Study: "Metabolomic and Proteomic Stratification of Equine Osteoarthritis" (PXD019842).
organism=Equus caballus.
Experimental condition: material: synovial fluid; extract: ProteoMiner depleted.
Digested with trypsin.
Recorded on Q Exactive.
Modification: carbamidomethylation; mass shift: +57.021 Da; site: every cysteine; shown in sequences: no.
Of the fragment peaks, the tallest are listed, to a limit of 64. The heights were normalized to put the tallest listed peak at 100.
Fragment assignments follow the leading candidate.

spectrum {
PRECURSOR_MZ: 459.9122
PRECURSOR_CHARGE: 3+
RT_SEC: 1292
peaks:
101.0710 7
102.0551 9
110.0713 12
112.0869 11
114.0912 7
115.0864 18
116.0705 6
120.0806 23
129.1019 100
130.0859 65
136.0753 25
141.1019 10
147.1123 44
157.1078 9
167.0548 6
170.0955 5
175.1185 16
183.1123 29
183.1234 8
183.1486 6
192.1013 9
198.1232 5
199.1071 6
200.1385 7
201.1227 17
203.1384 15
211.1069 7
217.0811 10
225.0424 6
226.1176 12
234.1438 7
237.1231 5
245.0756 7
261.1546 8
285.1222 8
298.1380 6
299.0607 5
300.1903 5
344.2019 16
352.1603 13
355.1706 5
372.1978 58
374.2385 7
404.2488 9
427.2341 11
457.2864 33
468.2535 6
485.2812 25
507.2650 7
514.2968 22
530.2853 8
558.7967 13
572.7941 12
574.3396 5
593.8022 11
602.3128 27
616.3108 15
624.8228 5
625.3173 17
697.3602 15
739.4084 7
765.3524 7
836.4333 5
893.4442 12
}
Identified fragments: 112.0869 imm. R-NH3, 120.0806 imm. F, 129.1019 y1-H2O, 130.0859 y1-NH3, 147.1123 y1, 234.1438 y2, 344.2019 a4, 355.1706 b4-NH3, 372.1978 b4, 427.2341 b8²⁺, 457.2864 a5, 468.2535 b5-NH3, 485.2812 b5, 572.7941 b11²⁺, 602.3128 y12-H2O²⁺, 616.3108 b12²⁺, 697.3602 b7, 836.4333 b8-NH3, 893.4442 y8
Possible sequences: {"RASGIPDRFSGSK": "near certain"}
PTMs: none
Calculated mass: 1376.7161 Da
Precursor error: -0.9 ppm
Cleavages seen: 6 of 12
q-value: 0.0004
Observed mass: 1376.715 Da
Order taken from the database: R1-G4, P6-D7, F9-G11